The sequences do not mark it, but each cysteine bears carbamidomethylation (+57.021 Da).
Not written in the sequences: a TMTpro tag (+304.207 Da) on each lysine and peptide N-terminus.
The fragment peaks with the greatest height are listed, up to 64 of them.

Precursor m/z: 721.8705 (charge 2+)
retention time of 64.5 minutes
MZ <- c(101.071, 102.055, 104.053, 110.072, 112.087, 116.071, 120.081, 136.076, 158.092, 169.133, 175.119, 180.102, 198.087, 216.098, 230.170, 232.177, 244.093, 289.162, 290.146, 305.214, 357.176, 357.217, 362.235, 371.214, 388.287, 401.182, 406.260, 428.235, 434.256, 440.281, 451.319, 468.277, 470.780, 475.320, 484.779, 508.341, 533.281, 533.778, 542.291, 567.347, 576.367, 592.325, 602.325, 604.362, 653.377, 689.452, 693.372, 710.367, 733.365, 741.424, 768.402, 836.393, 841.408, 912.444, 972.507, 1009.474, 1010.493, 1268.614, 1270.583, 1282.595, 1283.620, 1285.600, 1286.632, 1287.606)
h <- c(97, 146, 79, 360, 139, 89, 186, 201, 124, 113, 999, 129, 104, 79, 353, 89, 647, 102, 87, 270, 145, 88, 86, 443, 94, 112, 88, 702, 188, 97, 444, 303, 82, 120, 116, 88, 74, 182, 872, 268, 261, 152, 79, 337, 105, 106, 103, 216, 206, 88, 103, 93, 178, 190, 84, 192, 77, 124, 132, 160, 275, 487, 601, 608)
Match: EFEMALQDR [firm, 99%]
Molecular formula: C56[13C]7H100N14[15N]2O20S | Matched intensity: 27% | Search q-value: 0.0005 | Stretches of unproven order: F2-E3, L6-Q7
Peak annotations: y1 at 175.12, tag ion at 305.21, b3 at 710.37, y6 at 733.37, y8 at 1009.47, b5 at 912.44, b1 at 434.26, Imm-F at 120.08, b4 at 841.41, Imm-E at 102.06, internal-LQD at 357.18, Imm-R-NH3 at 112.09, y1-NH3 at 158.09, b8 at 1268.61, Imm-Q at 101.07, a1 at 406.26, y2 at 290.15, y5 at 602.33, Imm-M at 104.05

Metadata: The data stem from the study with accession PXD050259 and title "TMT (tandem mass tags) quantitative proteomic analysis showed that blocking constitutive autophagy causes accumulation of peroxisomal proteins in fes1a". Organism(s): Arabidopsis thaliana. Sample details: material: seedlings; medium: MS solid medium. The sample was digested using trypsin. The instrument in this experiment was Q Exactive HF; ions were fragmented by HCD.